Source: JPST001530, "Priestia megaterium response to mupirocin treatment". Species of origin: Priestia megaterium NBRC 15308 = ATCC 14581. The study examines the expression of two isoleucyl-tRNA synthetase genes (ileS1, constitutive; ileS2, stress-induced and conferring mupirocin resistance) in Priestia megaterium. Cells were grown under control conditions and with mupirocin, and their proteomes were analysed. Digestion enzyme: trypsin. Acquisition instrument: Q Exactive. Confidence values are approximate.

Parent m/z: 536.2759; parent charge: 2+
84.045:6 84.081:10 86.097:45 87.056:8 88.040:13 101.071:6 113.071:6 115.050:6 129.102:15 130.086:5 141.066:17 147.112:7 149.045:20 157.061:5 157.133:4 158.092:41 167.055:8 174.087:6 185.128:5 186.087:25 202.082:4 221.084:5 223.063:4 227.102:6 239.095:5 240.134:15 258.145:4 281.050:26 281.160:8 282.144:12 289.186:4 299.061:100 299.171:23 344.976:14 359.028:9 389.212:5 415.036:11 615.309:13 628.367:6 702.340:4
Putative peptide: NALASPEGQGK 99%
Mods: none
Elemental formula: C44H74N14O17
Precursor error: +1.5 ppm
Backbone bonds with an ion: 6 of 10
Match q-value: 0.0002
From protein: Heme biosynthesis protein HemY (BG04_4860, A0A0B6AN17)
Protein's organism: Priestia megaterium
Stretches of unproven order: N1-A2, P6-E7, G8-G10
Interpreted peaks:
84.045 6 imm. E-H2O
84.081 10 imm. K-NH3
86.097 45 imm. L/I
87.056 8 a1
88.040 13 unknown
101.071 6 imm. Q
113.071 6 unknown
115.050 6 unknown
129.102 15 y1-H2O
130.086 5 y1-NH3
141.066 17 unknown
147.112 7 y1
149.045 20 unknown
157.061 5 unknown
157.133 4 unknown
158.092 41 a2
167.055 8 unknown
174.087 6 unknown
185.128 5 unknown
186.087 25 b2
202.082 4 unknown
221.084 5 unknown
223.063 4 unknown
227.102 6 unknown
239.095 5 unknown
240.134 15 unknown
258.145 4 unknown
281.050 26 unknown
281.160 8 b3-H2O
282.144 12 b3-NH3
289.186 4 unknown
299.061 100 unknown
299.171 23 b3
344.976 14 unknown
359.028 9 unknown
389.212 5 y4
415.036 11 unknown
615.309 13 y6
628.367 6 unknown
702.340 4 y7